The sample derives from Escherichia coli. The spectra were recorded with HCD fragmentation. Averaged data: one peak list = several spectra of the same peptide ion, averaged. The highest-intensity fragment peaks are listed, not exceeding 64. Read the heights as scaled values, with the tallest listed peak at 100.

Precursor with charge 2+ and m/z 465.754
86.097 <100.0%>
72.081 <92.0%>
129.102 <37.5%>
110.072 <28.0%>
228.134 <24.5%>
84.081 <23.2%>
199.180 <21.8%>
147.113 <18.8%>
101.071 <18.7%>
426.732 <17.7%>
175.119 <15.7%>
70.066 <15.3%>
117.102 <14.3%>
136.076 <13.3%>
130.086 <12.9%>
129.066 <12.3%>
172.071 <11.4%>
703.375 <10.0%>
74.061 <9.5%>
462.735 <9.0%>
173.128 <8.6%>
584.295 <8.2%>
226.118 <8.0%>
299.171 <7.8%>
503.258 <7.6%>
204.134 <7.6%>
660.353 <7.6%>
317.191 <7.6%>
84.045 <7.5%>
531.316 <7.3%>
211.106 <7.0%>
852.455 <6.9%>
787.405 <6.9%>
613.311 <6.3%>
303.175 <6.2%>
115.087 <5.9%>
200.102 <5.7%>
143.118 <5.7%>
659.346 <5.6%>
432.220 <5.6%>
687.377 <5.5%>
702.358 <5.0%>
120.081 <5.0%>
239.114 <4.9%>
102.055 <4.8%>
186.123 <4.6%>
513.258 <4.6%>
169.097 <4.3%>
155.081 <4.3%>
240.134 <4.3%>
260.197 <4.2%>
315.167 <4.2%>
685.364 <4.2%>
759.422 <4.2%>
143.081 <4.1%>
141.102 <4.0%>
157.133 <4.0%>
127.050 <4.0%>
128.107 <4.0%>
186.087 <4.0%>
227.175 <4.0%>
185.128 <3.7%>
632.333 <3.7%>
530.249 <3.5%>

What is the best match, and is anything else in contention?
VQAL(+15.99)ADAAR
Confidence in the match: high, 99%
Next best: none found

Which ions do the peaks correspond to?
86.097 -> imm(L/I); 72.081 -> imm(V); 228.134 -> b2; 101.071 -> imm(Q); 175.119 -> y1; 703.375 -> y7; 299.171 -> b3; 503.258 -> y5; 317.191 -> y3; 84.045 -> imm(Q-NH3); 211.106 -> b2-NH3; 432.220 -> y4; 685.364 -> b7; 632.333 -> y6

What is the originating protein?
Large ribosomal subunit protein uL18 (rplR, P0C018), residues 103 to 111.